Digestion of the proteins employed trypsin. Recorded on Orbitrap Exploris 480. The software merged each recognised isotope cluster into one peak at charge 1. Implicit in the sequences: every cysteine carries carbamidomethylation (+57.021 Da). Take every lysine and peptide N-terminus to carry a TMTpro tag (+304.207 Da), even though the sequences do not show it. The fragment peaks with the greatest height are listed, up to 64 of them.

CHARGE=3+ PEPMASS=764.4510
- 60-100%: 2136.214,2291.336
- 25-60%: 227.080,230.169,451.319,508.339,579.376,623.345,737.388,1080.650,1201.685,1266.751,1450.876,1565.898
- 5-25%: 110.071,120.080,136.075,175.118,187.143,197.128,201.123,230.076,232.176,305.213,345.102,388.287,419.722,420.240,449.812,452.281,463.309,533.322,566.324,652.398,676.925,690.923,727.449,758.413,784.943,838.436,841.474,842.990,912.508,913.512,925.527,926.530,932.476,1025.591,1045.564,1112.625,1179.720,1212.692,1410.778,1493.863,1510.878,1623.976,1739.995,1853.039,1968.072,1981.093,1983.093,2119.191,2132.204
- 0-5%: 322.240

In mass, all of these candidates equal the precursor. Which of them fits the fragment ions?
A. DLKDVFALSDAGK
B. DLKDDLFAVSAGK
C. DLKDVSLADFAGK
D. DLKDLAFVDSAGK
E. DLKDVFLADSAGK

Answer: C

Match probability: 99%
Fragment annotation: 120.080 is imm(F), 305.213 is whole tag, 420.240 is b1, 451.319 is y1, 508.339 is y2, 533.322 is b2, 579.376 is y3, 841.474 is y5, 912.508 is y6, 1025.591 is y7, 1080.650 is b4, 1112.625 is y8, 1179.720 is b5, 1266.751 is b6, 1450.876 is b8, 1565.898 is b9, 2291.336 is parent